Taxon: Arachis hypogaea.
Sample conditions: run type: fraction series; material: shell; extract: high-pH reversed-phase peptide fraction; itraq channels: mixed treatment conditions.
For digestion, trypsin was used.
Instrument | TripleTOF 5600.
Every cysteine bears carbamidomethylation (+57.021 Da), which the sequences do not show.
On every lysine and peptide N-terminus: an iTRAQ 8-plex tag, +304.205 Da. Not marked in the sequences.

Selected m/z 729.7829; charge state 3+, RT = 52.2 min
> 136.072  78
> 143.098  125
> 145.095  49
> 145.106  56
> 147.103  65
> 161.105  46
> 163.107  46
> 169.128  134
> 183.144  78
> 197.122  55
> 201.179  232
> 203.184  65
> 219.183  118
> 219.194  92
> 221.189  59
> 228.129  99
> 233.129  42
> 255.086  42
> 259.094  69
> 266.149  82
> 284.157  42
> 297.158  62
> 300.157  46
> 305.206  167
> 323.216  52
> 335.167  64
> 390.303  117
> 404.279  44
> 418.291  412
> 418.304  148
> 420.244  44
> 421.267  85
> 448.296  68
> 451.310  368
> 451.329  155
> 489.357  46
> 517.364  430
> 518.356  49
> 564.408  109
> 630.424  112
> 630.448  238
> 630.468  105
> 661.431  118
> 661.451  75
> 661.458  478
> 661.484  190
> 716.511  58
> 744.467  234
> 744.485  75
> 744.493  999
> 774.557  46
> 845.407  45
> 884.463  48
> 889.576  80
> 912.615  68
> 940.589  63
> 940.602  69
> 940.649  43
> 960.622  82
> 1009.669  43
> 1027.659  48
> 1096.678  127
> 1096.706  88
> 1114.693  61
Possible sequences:
- IVLNPVSSLADLPLK (0.99)
Modifications: only the fixed ones | Elemental formula: C87[13C]14H175N23[15N]2O27 | Calculated mass: 2186.3500 Da | Precursor mass error: -10.5 ppm | Observed mass: 2186.327 Da | Stretches of unproven order: P5-V6, D11-L12
Peak annotations:
451.310 y1
564.408 y2
661.458 y3
889.576 y5
960.622 y6
418.291 b1
517.364 b2
630.448 b3
744.493 b4
940.602 b6
1027.659 b7
1114.693 b8
1096.678 b8-H2O
390.303 a1
912.615 a6
300.157 internal LAD